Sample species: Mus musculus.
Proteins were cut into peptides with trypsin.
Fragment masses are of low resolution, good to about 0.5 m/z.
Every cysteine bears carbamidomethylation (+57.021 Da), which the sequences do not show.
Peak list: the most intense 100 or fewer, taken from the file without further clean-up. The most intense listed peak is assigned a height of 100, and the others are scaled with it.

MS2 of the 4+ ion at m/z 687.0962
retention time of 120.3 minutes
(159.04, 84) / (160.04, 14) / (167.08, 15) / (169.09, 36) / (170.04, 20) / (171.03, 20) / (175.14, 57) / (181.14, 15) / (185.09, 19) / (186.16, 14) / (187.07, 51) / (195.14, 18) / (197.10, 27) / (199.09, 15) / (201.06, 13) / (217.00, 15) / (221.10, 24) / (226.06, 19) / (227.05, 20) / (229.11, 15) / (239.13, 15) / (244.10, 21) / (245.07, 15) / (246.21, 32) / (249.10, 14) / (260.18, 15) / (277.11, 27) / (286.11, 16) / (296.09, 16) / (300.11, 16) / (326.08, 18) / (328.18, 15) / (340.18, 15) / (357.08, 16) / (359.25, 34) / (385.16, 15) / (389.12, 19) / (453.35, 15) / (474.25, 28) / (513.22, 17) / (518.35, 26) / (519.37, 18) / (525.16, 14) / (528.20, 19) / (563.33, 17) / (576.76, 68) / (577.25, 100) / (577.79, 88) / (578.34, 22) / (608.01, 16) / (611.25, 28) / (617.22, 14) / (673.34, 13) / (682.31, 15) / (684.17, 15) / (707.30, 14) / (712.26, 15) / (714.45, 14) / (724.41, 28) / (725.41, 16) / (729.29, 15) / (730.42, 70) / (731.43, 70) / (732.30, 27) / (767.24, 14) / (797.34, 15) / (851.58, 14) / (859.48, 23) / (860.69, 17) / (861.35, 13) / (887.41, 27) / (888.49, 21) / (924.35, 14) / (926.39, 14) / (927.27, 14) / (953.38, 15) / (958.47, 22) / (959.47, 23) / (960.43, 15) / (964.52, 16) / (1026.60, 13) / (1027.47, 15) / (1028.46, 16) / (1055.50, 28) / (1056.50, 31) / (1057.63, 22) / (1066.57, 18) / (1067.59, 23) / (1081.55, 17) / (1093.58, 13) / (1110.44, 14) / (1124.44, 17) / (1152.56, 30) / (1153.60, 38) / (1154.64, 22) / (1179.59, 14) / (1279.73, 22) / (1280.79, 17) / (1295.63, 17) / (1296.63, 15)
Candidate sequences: {"GELGQFYRDIVWEPPVEPDNTKR": "99%"}
Formula: C124H185N33O38
Theoretical neutral mass: 2744.3558 Da
Explained intensity: 21%
Cleavages seen: 11 of 22
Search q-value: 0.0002
Protein: Inter alpha-trypsin inhibitor, heavy chain 4 (Itih4, A6X935)
Neutral mass: 2744.356 Da
Interpreted peaks: 169.09 b(2)-H2O+, 175.14 y(1)+, 187.07 b(2)+, 300.11 b(3)+, 518.35 y(4)+, 576.76 y(10)++, 730.42 y(6)+, 797.34 b(13)++ or y(19)+++, 859.48 y(7)+, 958.47 y(8)+, 1055.50 y(9)+, 1066.57 b(9)+, 1152.56 y(10)+, 1179.59 b(10)+